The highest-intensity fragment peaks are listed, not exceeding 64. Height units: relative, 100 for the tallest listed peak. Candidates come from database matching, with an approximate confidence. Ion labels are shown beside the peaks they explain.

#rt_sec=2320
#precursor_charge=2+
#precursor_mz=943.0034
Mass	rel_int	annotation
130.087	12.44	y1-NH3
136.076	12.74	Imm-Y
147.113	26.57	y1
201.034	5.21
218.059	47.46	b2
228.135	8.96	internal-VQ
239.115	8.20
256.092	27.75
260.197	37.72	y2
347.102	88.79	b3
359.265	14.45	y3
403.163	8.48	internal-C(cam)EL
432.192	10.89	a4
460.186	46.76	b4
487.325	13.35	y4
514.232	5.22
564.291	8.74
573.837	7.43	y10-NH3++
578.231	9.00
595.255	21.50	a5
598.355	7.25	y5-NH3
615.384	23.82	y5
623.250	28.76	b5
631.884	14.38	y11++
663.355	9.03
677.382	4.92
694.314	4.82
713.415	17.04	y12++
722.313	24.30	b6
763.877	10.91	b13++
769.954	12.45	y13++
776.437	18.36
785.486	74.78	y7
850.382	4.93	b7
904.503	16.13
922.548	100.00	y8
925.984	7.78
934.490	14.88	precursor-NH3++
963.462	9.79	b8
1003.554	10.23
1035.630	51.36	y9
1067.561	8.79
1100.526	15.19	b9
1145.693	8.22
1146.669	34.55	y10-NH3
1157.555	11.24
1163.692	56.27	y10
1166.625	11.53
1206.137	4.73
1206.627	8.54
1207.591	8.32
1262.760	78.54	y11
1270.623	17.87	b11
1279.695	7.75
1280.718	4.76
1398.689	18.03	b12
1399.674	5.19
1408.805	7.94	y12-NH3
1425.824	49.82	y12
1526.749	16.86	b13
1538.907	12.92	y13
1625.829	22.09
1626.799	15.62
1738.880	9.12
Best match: GC(cam)ELYVQLHGIQQVLK
Estimated confidence: 99%
Modified residues: carbamidomethylation on C2; Mass error: -0.3 ppm; Share of listed intensity explained: 80%; Cleavages seen: 13 of 15; Source protein: cAMP-dependent protein kinase type I-beta regulatory subunit (PRKAR1B, P31321); Location: 17-32; Species: Homo sapiens; Order taken from the database: G1-C2, G10-I11

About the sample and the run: This sample is of Homo sapiens origin. Sample conditions: run type: fraction series; strain: Hep3B; material: cells; health: hepatocellular carcinoma; method: Q Exactive, data-dependent LC-MS/MS; fraction: fraction 14. The fragmentation method was HCD.